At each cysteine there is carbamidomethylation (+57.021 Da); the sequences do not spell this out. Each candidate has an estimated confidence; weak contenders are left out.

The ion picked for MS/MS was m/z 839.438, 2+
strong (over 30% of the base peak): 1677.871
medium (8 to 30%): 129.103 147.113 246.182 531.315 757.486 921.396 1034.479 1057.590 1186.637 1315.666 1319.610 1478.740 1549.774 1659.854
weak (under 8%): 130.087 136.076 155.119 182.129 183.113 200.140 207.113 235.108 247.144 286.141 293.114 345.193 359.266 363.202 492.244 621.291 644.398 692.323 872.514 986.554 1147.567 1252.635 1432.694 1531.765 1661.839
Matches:
1. KAYEEANDLLGDIVK [secure]
Modified residues: none; Chemical formula: C74H120N18O26; Theoretical neutral mass: 1676.8621 Da; Intensity explained: 95%; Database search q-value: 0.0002; Protein: Pyruvate carboxylase (SMACR_05967, A0A8S8ZUM7); Position in protein: 862-876; Neutral mass: 1676.861 Da
Assignments: y1 147.113, y2 246.182, y3 359.266, y5 531.315, y6 644.398, y7 757.486, y8 872.514, y9 986.554, y10 1057.590, y11 1186.637, y12 1315.666, y13 1478.740, y14 1549.774, b2 200.140, b3 363.202, b4 492.244, b5 621.291, b6 692.323, b8 921.396, b9 1034.479, b10 1147.567, b12 1319.610, b13 1432.694, b14 1531.765, y1-H2O 129.103, y1-NH3 130.087, b2-H2O 182.129, b2-NH3 183.113, b3-H2O 345.193, prec 1677.871, int(AY-CO) 207.113, int(AY) 235.108, int(LGD) 286.141, int(YE) 293.114, Y immonium 136.076

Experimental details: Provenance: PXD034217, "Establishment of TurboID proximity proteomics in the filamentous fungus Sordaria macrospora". The sample was prepared from Sordaria macrospora. Experimental condition: material: mycelium; medium: Sordaria Westergaard's medium with 50 nM biotin and 40 mg/L arginine; time: 4 days growth; treatment: biotin boost 10 µM, 30 min; extract: biotin affinity purification (Strep-Tactin). Proteins were subjected to digestion with trypsin. The experiment used Q Exactive HF as its mass spectrometer. Note that fragments of known charge are reported as if singly charged.